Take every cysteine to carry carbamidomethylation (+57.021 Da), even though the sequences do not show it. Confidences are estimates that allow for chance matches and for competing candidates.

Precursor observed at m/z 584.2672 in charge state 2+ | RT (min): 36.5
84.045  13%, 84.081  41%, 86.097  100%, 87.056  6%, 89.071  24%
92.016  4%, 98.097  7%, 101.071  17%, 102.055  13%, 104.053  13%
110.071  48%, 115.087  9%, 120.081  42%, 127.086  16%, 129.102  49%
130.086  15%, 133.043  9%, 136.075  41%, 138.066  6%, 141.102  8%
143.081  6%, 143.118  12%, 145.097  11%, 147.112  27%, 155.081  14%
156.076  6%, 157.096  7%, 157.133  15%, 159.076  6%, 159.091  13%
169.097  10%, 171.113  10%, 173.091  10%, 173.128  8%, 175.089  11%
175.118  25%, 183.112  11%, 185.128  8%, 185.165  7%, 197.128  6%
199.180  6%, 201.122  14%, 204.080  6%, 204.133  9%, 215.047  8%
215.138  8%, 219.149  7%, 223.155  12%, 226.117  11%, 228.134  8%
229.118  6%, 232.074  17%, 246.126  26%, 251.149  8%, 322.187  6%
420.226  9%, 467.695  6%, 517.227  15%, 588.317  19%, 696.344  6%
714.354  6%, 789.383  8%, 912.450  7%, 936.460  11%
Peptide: ACFSNPACLK
Posterior probability: 0.99
Molecular formula: C49H78N14O15S2 | Mass error: -1.2 ppm | Matched intensity: 38% | Species: Phaeocystis antarctica
Explained peaks: {"86.097": "imm(L/I)", "129.102": "y1-H2O", "120.081": "imm(F)", "84.081": "imm(K-NH3)", "147.112": "y1", "588.317": "y5", "232.074": "b2", "130.086": "y1-NH3", "936.460": "y8", "420.226": "y3", "133.043": "imm(C(cam))", "789.383": "y7", "87.056": "imm(N)", "204.080": "a2"}

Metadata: Sampled organism(s): Phaeocystis antarctica. The peptides result from digestion with trypsin. Data were collected on Q Exactive.